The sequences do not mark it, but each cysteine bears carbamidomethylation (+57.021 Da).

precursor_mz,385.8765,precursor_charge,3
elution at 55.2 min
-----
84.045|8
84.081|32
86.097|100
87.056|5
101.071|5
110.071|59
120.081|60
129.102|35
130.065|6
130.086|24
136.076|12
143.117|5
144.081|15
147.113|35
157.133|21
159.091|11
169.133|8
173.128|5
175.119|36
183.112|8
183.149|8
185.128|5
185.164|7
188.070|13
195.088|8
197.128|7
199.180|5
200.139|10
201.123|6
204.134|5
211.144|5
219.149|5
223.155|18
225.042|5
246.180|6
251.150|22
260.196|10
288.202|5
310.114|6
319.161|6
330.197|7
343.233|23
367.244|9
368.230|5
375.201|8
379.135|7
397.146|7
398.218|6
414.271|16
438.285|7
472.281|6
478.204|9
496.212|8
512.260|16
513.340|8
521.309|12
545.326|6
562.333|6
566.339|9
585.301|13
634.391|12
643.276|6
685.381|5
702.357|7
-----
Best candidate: GHDSVFVAPVK
Certainty: confident
Elemental formula: C53H82N14O15; Explained intensity: 40%; Cleavages seen: 9 of 10; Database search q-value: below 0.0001; Observed mass: 1154.608 Da; Order not fixed by the main ion series: G1-H2
Assigned peaks: 120.081 imm(F), 110.071 imm(H), 147.113 y1+, 129.102 y1-H2O+, 84.081 imm(K-NH3), 130.086 y1-NH3+, 343.233 y3+, 414.271 y4+, 478.204 b5-H2O+, 195.088 b2+, 513.340 y5+, 496.212 b5+, 397.146 b4+, 379.135 b4-H2O+, 643.276 b6+, 246.180 y2+, 310.114 b3+

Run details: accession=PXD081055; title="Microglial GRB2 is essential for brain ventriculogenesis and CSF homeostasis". Organism of origin: Mus musculus. Sample conditions: material: whole brain; genotype: wild type (Grb2 fl/fl control). Proteins were cut into peptides with trypsin. Fragmentation was carried out by HCD, with Q Exactive Plus as the instrument.